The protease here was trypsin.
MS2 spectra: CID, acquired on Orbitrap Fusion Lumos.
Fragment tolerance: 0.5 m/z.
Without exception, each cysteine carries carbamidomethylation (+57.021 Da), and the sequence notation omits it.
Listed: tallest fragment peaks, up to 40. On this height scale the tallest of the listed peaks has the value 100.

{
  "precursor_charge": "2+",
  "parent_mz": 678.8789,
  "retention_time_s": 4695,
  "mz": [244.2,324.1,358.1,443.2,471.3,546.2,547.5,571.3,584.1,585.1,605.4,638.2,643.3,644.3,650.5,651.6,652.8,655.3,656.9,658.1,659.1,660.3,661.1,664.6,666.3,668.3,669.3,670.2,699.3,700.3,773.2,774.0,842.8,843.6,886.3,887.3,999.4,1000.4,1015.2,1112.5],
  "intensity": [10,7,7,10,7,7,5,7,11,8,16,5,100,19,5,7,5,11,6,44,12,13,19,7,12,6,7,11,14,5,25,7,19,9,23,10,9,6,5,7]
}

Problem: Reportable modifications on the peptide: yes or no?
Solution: Negative.

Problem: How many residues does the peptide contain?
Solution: Peptide length = 12 residues.

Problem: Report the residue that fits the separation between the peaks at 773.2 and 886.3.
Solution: Gap: 113.1 | Match: leucine or isoleucine (L/I) | Residue mass: 113.1

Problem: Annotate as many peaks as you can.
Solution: 658.1 is y(6); 773.2 is y(7) +D; 886.3 is y(8) +I; 999.4 is y(9) +L; 1112.5 is y(10) +L; 605.4 is y(11)(2+) +P; 358.1 is b(3) +FPL; 471.3 is b(4) +L; 584.1 is b(5) +I; 699.3 is b(6) +D; 443.2 is a(4); 659.1 is y(6)+i; 700.3 is b(6)+i; 774.0 is y(7)+i; 887.3 is y(8)+i; 1000.4 is y(9)+i

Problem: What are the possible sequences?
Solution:
* FPLLIDPQTQGK: 99%

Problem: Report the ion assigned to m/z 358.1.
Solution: m/z 358.1: b(3), the first 3 residues (FPL), charge 1+.